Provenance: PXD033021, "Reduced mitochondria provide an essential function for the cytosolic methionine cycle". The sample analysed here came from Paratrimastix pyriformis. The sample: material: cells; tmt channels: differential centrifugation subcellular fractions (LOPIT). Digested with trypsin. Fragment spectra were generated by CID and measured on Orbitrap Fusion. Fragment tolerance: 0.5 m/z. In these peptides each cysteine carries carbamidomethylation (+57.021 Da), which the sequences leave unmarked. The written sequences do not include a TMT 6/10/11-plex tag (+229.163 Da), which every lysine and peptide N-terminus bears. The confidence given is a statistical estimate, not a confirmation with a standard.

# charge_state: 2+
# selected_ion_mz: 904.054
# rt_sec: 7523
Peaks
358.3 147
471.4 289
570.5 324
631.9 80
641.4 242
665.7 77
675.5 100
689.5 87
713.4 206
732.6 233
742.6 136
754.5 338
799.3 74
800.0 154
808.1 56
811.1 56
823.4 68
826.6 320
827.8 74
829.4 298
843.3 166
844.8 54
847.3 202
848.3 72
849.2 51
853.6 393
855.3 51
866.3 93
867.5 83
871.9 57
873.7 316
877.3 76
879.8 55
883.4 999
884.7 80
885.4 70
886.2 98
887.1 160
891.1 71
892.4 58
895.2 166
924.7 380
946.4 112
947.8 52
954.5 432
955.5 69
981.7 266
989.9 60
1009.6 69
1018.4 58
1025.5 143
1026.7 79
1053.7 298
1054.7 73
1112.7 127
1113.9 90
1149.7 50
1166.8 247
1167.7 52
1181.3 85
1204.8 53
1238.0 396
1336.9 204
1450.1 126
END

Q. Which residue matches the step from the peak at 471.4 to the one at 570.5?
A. The difference is 99.1, which corresponds to valine (V), residue mass 99.1.

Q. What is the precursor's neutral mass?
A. From (m/z − 1.00728) × 2 we get 1806.093 Da.

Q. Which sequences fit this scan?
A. {"QLVALVAGPPTLTAAR": "99%"}

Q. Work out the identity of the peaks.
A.
mz,ion
883.4,y_9
954.5,y_10
1238.0,y_13
853.6,b_6
924.7,b_7
754.5,b_5
570.5,b_3
826.6,y_8
1053.7,y_11
471.4,b_2
981.7,b_8
1166.8,y_12
641.4,b_4
1336.9,y_14
895.2,p-H2O^2
358.3,b_1
1450.1,y_15
1054.7,y_11+i
955.5,y_10+i
1167.7,y_12+i
1149.7,y_12-NH3

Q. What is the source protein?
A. Calponin-homology (CH) domain-containing protein (PAPYR_215, A0ABQ8UVR9), residues 544 to 559.

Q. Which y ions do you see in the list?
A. y8, y9, y10, y11, y12, y13, y14 and y15.

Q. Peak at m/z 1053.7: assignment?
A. Ion y_11 is the peak at m/z 1053.7: the last 11 residues (VAGPPTLTAAR), charge 1+.

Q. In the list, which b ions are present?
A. b1, b2, b3, b4, b5, b6, b7 and b8.